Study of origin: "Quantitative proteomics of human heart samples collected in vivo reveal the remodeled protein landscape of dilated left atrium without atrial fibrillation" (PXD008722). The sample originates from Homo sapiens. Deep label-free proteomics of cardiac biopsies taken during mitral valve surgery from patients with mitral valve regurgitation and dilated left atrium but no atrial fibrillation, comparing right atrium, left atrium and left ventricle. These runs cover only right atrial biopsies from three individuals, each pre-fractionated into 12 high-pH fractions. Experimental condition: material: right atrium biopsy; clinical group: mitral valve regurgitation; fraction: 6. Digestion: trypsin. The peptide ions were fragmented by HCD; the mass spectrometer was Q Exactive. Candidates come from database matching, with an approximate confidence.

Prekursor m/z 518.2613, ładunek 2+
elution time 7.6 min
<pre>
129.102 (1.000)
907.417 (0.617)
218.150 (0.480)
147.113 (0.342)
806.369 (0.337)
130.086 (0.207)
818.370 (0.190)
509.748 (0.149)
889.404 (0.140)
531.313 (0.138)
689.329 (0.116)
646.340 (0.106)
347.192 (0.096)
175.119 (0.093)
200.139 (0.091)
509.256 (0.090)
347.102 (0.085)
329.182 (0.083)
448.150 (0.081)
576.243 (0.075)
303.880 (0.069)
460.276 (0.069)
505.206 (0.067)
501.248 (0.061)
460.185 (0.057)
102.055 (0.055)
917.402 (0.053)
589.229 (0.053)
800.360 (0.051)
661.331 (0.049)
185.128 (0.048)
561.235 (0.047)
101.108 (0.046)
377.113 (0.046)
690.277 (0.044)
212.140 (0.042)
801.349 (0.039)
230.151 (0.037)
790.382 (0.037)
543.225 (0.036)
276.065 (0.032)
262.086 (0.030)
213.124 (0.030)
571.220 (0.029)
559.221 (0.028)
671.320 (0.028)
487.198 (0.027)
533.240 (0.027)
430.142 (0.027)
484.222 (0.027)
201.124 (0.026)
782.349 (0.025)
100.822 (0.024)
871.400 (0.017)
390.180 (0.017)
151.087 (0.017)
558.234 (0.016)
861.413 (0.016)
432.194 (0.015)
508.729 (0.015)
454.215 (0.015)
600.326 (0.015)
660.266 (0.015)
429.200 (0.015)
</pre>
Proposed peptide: KTC(cam)DALQ(deam)AK
Conf.: firm
Elemental formula: C42H74N12O16S
Monoisotopic mass: 1034.5066 Da
Mass error: +1.4 ppm
Share of listed intensity explained: 87%
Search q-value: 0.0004
Species: Homo sapiens
Neutral mass: 1034.508 Da
Order not fixed by the main ion series: none
Peak identities: 147.113 = y1, 218.150 = y2, 347.192 = y3, 460.276 = y4, 531.313 = y5, 646.340 = y6, 806.369 = y7, 907.417 = y8, 454.215 = y8 2+, 230.151 = b2, 390.180 = b3, 505.206 = b4, 576.243 = b5, 689.329 = b6, 818.370 = b7, 889.404 = b8, 129.102 = y1-H2O, 130.086 = y1-NH3, 200.139 = y2-H2O, 201.124 = y2-NH3, 329.182 = y3-H2O, 212.140 = b2-H2O, 213.124 = b2-NH3, 487.198 = b4-H2O, 558.234 = b5-H2O, 559.221 = b5-NH3, 671.320 = b6-H2O, 800.360 = b7-H2O, 801.349 = b7-NH3, 871.400 = b8-H2O, 101.108 = a1, 661.331 = a6, 861.413 = a8, 509.256 = precursor-H2O 2+, 509.748 = precursor-NH3 2+, 185.128 = internal-AL, 262.086 = internal-TC(cam), 276.065 = internal-C(cam)D, 347.102 = internal-C(cam)DA, 377.113 = internal-TC(cam)D, 429.200 = internal-DALQ(deam), 448.150 = internal-TC(cam)DA, 460.185 = internal-C(cam)DAL